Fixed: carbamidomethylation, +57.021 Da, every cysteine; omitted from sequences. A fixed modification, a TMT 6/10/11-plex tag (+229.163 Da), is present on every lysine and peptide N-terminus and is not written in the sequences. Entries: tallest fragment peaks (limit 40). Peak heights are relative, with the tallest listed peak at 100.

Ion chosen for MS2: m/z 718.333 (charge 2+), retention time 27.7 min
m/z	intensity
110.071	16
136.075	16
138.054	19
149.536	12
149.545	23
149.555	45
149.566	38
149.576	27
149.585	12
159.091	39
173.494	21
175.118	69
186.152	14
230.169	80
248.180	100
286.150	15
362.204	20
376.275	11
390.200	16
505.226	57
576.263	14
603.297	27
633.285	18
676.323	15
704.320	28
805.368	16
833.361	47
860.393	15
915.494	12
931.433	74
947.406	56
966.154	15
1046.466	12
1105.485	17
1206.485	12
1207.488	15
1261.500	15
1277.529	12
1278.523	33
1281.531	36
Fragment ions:
* 175.118 = y1
* 603.297 = y4
* 860.393 = y7
* 931.433 = y8
* 1046.466 = y9
* 390.200 = b1
* 505.226 = b2
* 576.263 = b3
* 633.285 = b4
* 704.320 = b5
* 833.361 = b6
* 947.406 = b7
* 286.150 = y2-NH3
* 362.204 = a1
* 676.323 = a5
* 805.368 = a6
* 159.091 = imm. W
* 230.169 = whole tag
Possible peptides:
* CDAGAENWQR (confidence 99%)
Theoretical neutral mass: 1434.6513 Da; Share of listed intensity explained: 54%; Cleavages seen: 8 of 9; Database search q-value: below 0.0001; Neutral mass: 1434.651 Da; Residues whose order the peaks leave open: W8-Q9

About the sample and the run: The sample was obtained from Sus scrofa domesticus. Conditions of this sample: strain: Large White; material: myocardial tissue. Proteins were proteolysed with trypsin. Tandem mass spectra were obtained on Orbitrap Fusion by means of HCD fragmentation.